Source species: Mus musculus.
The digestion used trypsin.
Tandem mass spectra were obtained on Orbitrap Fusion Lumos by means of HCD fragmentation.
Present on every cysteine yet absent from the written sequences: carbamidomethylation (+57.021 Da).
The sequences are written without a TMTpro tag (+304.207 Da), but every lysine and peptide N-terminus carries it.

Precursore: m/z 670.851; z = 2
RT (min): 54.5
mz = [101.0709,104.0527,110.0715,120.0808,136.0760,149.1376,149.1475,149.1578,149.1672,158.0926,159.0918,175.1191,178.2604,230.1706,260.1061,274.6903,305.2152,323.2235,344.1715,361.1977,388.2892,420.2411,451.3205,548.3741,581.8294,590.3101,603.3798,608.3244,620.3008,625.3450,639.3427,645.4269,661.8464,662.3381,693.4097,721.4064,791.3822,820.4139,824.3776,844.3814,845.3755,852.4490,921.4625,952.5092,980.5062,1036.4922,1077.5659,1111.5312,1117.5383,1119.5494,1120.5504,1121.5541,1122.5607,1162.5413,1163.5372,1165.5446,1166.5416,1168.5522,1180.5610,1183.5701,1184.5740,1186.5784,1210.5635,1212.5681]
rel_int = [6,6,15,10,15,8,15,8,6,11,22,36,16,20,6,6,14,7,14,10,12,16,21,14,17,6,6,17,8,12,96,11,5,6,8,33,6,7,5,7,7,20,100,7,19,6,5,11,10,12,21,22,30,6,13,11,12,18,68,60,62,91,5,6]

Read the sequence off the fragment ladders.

Charge 2+ and m/z 670.851 put the neutral mass of the precursor at 1339.687 Da.

y series, C-terminal end first, starting from the mass of water plus a proton (19.018):
y1 175.1191: +156.1013 = R
y2 361.1977: +186.0786 = W
y4 620.3008: +259.1031 = tentatively C(+57.02) + V, or M + Q, order unknown
y6 820.4139: +200.1131 = tentatively L/I + S, or T + V, order unknown
y7 921.4625: +101.0486 = T
Gap between the last y ion and the whole peptide (MH+): 419.23 = D with the terminal +304.21

b series, N-terminal end first, starting from the mass of a proton (1.007):
b1 420.2411: +419.2338 = D with the terminal +304.21
b3 608.3244: +188.0833 = tentatively S + T, order unknown
b4 721.4064: +113.0820 = L/I
b5 852.4490: +131.0426 = M
b6 980.5062: +128.0572 = Q
Remaining mass between the last b ion and MH+ - H2O: 342.18 = tentatively R + W, order unknown

Given the precursor mass, the b ion at 608.3244 and the y ion at 820.4139 break bonds that are 87.04 apart: S

Matched peptide: DTSIMQWR. Calculated mass: 1339.688 Da. The steps do not tell L from I, so the letters chosen there are not shown by the ladders.

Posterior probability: 99%
Annotated peaks: 921.4625 y7, 175.1191 y1, 721.4064 b4, 159.0918 immonium W, 852.4490 b5, 980.5062 b6, 608.3244 b3, 420.2411 b1, 305.2152 cleaved tag, 344.1715 y2-NH3, 158.0926 y1-NH3, 361.1977 y2, 693.4097 a4, 620.3008 y4, 952.5092 a6, 820.4139 y6, 104.0527 immonium M, 101.0709 immonium Q, 662.3381 prec-NH3^2+, 590.3101 b3-H2O, 661.8464 prec-H2O^2+